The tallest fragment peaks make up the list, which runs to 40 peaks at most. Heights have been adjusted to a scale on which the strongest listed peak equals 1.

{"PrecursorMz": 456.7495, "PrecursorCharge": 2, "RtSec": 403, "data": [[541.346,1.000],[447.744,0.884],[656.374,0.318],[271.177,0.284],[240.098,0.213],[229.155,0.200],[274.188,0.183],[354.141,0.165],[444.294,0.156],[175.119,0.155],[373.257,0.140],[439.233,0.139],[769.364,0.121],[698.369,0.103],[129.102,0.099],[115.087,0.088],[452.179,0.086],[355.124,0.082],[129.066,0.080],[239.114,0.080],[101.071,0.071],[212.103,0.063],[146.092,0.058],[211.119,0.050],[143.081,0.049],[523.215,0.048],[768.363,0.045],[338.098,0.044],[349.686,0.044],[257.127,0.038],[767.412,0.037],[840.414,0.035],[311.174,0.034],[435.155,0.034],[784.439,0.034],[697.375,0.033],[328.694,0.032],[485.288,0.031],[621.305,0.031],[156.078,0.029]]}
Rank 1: QQDPAVVR
Chance of being right: 0.99
Modified residues: none; Theoretical neutral mass: 911.4825 Da; Matched intensity: 75%; Observed mass: 911.484 Da; Peptide ends: one end was not made by the enzyme
Peak identities:
mz,ion
541.35,y5
447.74,parent-18(2+)
656.37,y6
271.18,y5(2+)
240.10,b2-17
274.19,y2
354.14,b3-18
444.29,y4
175.12,y1
373.26,y3
452.18,b4-17
355.12,b3-17
239.11,b2-18
101.07,a1
523.22,b5-17
257.13,b2
767.41,y7-17
784.44,y7
328.69,y6(2+)
621.31,b6-18

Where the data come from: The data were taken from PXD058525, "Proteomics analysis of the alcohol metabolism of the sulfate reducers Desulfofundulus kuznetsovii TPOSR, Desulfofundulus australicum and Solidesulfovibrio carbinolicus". Conditions of this sample: organism: Desulfofundulus kuznetsovii; strain: TPOSR; material: cells; genotype: wild type; treatment: electron donor: butanol; dose: 5 mM; medium: sulfate basal medium with cobalt and vitamin B12; time: mid-exponential phase; setting: 55 °C. Proteins were cut into peptides with trypsin. MS instrument: Orbitrap Exploris 480 | fragmentation: HCD.